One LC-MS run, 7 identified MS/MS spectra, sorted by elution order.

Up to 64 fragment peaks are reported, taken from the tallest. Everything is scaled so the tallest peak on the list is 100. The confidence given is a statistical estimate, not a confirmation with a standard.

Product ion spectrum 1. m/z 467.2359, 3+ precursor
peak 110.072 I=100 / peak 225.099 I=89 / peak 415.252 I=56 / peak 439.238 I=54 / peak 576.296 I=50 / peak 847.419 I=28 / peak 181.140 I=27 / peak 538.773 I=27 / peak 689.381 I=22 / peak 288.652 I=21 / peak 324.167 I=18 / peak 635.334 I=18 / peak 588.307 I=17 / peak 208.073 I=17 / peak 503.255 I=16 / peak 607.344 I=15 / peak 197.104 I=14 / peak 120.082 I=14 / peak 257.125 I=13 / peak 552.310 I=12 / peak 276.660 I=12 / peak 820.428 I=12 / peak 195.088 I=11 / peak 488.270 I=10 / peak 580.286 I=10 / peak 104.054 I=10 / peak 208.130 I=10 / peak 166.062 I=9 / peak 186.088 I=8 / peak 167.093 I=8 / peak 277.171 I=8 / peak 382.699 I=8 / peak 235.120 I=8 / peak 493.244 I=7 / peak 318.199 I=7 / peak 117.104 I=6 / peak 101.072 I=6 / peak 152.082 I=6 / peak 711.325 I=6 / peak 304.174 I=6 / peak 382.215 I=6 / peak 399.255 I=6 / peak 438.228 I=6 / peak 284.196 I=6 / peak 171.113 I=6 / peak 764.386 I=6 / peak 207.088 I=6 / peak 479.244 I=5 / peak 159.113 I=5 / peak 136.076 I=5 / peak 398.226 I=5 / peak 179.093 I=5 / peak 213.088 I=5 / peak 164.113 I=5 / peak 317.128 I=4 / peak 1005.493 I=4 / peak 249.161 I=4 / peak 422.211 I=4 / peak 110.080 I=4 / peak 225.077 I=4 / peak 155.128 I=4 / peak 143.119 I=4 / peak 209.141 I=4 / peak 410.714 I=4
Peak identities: 181.140 (y1), 382.215 (y4), 439.238 (y5), 576.296 (y6), 288.652 (y6^2+), 689.381 (y7), 820.428 (y8), 410.714 (y8^2+), 1005.493 (y10), 503.255 (y10^2+), 538.773 (y11^2+), 588.307 (y12^2+), 438.228 (y13^3+), 225.099 (b2), 324.167 (b3), 580.286 (b6), 711.325 (b7), 164.113 (y1-NH3), 422.211 (y5-NH3), 207.088 (b2-H2O), 197.104 (a2), 143.119 (internal-VA-CO), 167.093 (internal-HG-CO), 171.113 (internal-VA), 186.088 (internal-GQ), 195.088 (internal-HG), 257.125 (internal-AGQ), 317.128 (internal-GQM), 101.072 (immonium Q), 104.054 (immonium M), 110.072 (immonium H)
Best candidate: SHVAGQMLHGGGSR[+6.0201]
How sure: 99%
Also possible: n/a
Formula: C50[13C]6H92N22O18S | Matched intensity: 65% | Bond coverage: 10 of 13 | Organism: Homo sapiens

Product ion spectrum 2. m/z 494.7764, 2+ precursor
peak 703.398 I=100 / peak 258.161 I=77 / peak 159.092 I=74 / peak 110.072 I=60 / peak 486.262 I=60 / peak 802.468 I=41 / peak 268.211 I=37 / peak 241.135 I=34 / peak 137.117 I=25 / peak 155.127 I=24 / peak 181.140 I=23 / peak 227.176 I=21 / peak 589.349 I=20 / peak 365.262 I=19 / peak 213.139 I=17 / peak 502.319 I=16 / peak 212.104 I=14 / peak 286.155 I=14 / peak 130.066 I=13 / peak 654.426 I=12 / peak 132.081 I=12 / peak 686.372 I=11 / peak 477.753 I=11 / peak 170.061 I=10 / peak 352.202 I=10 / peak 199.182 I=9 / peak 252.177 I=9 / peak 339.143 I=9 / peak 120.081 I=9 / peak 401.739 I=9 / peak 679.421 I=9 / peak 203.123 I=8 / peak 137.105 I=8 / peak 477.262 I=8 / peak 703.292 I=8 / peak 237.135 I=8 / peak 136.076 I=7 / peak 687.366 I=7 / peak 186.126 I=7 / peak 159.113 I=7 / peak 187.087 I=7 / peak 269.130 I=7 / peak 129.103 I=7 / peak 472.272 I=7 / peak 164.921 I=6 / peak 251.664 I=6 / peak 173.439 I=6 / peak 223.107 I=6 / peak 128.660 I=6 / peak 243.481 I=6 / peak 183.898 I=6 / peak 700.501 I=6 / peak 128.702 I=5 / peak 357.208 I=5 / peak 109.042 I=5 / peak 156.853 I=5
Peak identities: 181.140 (y1), 252.177 (y2), 365.262 (y3), 502.319 (y4), 251.664 (y4^2+), 589.349 (y5), 703.398 (y6), 352.202 (y6^2+), 802.468 (y7), 401.739 (y7^2+), 286.155 (b2), 686.372 (y6-NH3), 258.161 (a2), 486.262 (prec-NH3^2+), 339.143 (internal-NSH), 110.072 (immonium H), 159.092 (immonium W)
Best candidate: WVNSHLAR[+6.0201]
How sure: 99%
Also possible: n/a
Formula: C38[13C]6H67N15O11 | Matched intensity: 57% | Bond coverage: 7 of 7

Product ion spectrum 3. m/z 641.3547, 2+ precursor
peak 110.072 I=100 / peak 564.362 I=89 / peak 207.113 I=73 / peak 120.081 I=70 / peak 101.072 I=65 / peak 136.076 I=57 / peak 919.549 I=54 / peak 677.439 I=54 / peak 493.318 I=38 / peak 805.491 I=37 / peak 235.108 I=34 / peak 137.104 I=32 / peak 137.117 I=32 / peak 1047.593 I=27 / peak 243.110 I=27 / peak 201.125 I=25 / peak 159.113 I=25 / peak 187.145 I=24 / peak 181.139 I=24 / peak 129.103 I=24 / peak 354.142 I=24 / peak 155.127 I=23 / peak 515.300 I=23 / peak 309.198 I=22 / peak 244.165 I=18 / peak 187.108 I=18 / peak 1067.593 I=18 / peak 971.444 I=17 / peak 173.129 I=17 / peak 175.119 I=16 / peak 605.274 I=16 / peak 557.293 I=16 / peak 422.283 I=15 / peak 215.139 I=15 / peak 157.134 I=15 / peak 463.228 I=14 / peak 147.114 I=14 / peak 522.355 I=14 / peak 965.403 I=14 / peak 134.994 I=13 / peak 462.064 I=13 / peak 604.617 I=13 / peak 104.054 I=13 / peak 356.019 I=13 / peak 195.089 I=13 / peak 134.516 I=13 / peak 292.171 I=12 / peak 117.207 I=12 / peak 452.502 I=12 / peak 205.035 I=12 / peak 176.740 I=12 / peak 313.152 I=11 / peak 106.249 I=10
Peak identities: 181.139 (y1), 309.198 (y2), 422.283 (y3), 493.318 (y4), 564.362 (y5), 677.439 (y6), 805.491 (y7), 919.549 (y8), 1047.593 (y9), 235.108 (b2), 605.274 (b5), 292.171 (y2-NH3), 207.113 (a2), 243.110 (internal-QN), 101.072 (immonium Q), 120.081 (immonium F)
Best candidate: SFQNQIAAIQR[+6.0201]
How sure: 99%
Also possible: n/a
Formula: C49[13C]6H90N18O17 | Matched intensity: 47% | Bond coverage: 9 of 10 | Organism: Homo sapiens

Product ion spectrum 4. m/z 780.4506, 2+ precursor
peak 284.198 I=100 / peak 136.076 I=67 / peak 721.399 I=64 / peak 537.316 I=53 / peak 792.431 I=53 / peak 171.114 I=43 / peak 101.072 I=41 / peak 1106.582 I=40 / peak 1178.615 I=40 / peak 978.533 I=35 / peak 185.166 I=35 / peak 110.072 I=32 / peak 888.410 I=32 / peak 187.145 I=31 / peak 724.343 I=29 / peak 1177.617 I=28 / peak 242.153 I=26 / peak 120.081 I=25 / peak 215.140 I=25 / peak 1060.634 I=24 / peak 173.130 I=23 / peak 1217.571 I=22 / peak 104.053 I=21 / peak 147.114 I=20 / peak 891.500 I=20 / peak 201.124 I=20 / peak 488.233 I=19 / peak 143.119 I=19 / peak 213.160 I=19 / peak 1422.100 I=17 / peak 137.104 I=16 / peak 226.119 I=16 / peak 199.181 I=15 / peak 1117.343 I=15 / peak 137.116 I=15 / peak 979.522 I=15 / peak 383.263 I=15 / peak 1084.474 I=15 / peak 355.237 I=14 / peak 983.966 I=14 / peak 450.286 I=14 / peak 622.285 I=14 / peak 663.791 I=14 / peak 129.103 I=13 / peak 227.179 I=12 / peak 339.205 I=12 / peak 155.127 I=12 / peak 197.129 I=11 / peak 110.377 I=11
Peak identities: 155.127 (y1), 537.316 (y5), 721.399 (y7), 792.431 (y8), 891.500 (y9), 978.533 (y10), 1106.582 (y12), 1177.617 (y13), 171.114 (b2), 284.198 (b3), 383.263 (b4), 137.116 (y1-H2O), 143.119 (a2), 1178.615 (y13 M+1)
Best candidate: GLLVAGASVAPSPAVDK[+8.0142]
How sure: 99%
Also possible: n/a
Formula: C63[13C]6H118N16[15N]2O22 | Matched intensity: 42% | Bond coverage: 10 of 16 | Organism: Homo sapiens

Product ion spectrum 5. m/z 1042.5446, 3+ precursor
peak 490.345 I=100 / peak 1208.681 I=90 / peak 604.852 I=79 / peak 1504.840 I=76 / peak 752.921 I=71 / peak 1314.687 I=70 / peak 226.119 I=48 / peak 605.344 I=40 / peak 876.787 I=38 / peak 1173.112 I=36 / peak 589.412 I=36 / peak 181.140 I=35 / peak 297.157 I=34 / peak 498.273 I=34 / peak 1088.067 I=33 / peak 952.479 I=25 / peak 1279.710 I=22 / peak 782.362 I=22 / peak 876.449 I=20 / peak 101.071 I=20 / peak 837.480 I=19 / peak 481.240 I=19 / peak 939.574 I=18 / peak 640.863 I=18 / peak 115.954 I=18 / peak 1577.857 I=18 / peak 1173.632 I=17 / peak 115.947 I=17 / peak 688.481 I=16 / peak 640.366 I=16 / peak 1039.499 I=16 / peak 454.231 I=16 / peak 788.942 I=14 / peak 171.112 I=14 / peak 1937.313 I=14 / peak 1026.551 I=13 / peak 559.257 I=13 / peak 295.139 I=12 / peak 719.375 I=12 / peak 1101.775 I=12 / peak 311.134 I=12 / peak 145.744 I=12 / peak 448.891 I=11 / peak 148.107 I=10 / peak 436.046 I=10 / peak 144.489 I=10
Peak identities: 181.140 (y1), 490.345 (y4), 589.412 (y5), 688.481 (y6), 939.574 (y8), 1208.681 (y11), 604.852 (y11^2+), 1279.710 (y12), 640.366 (y12^2+), 1504.840 (y14), 752.921 (y14^2+), 171.112 (b2), 782.362 (b9), 952.479 (b11), 1039.499 (b12), 297.157 (b4-H2O), 481.240 (b6-H2O), 226.119 (internal-PQ), 454.231 (internal-PGEGI), 101.071 (immonium Q), 640.863 (y12^2+ M+1)
Best candidate: VASGPSPGEGISPQSAQAPQAPGDNHVVPVLR[+6.0201]
How sure: 90%
Also possible: n/a
Formula: C128[13C]6H215N41O45 | Matched intensity: 61% | Bond coverage: 12 of 31 | Organism: Homo sapiens

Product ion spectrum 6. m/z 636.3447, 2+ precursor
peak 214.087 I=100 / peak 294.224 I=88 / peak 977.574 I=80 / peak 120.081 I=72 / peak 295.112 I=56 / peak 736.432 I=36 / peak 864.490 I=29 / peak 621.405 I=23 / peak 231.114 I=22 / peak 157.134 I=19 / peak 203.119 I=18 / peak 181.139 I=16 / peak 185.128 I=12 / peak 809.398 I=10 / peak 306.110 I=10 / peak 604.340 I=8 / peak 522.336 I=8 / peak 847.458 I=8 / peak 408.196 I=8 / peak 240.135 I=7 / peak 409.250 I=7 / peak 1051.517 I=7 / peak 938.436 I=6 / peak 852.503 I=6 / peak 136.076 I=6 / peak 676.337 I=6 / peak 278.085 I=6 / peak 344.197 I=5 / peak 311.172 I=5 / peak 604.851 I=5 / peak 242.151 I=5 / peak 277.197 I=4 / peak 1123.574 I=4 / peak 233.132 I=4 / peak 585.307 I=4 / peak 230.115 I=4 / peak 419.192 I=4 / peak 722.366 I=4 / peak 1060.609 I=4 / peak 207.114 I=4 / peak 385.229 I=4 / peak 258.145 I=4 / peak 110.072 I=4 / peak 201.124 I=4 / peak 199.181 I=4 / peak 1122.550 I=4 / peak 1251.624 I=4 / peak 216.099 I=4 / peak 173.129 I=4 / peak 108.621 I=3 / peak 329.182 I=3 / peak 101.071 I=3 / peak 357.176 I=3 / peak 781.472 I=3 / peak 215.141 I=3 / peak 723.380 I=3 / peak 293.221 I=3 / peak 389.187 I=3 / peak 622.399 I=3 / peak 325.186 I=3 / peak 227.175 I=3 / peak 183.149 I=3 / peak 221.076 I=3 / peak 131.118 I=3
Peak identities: 181.139 (y1), 294.224 (y2), 409.250 (y3), 522.336 (y4), 621.405 (y5), 736.432 (y6), 864.490 (y7), 977.574 (y8), 295.112 (b2), 408.196 (b3), 277.197 (y2-NH3), 847.458 (y7-NH3), 1060.609 (y9-CH4SO), 231.114 (b2-CH4SO), 344.197 (b3-CH4SO), 604.340 (prec-CH4SO^2+), 242.151 (internal-LQ), 357.176 (internal-LQD), 389.187 (internal-M[+15.9949]LQ), 101.071 (immonium Q), 120.081 (immonium F)
Best candidate: FM[+15.9949]LQDVLDLR[+6.0201]
How sure: 85%
Also possible: FM[+15.9949]LQDVIDLR[+6.0201] (confidence 10%)
The sequence fits with Ile and with Leu.
Formula: C50[13C]6H92N14O17S | Matched intensity: 60% | Bond coverage: 8 of 9

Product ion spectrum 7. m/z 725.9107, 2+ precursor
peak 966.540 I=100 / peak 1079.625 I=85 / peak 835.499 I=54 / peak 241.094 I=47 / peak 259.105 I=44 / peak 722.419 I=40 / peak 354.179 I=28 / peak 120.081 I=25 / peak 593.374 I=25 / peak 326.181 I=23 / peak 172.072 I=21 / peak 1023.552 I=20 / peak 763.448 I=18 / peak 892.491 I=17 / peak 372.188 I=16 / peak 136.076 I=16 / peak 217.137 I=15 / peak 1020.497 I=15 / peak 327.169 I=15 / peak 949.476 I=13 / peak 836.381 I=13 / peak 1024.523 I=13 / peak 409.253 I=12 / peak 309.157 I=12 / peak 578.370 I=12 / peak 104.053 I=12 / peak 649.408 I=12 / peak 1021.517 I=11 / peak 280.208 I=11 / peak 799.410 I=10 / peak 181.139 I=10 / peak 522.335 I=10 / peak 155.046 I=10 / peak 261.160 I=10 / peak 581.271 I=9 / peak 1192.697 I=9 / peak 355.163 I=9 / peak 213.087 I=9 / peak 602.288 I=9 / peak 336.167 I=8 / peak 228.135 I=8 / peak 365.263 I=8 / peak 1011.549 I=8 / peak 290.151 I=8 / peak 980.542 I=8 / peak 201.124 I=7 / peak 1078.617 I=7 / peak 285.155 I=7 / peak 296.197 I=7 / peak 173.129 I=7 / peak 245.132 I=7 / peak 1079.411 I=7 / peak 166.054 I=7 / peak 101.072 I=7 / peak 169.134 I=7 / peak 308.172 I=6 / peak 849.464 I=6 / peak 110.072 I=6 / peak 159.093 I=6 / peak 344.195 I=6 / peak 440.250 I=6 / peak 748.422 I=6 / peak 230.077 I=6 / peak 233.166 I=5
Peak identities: 280.208 (y2), 409.253 (y3), 522.335 (y4), 593.374 (y5), 722.419 (y6), 835.499 (y7), 966.540 (y8), 1079.625 (y9), 1192.697 (y10), 172.072 (b2), 259.105 (b3), 372.188 (b4), 155.046 (b2-NH3), 241.094 (b3-H2O), 354.179 (b4-H2O), 355.163 (b4-NH3), 344.195 (a4), 173.129 (internal-SI-CO), 201.124 (internal-SI), 217.137 (internal-IM-CO), 245.132 (internal-IM), 104.053 (immonium M)
Best candidate: GNSIIMLEALER[+6.0201]V
How sure: 99%
Also possible: n/a
Formula: C56[13C]6H109N17O20S | Matched intensity: 57% | Bond coverage: 10 of 12

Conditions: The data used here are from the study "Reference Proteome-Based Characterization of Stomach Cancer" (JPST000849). The analysed material came from Homo sapiens. Conditions of this sample: strain: SNU-16; material: cells; health: stomach cancer; fraction: fraction 6. The protein sample was treated with trypsin for digestion. Precursors were fragmented using HCD; instrument: Q Exactive.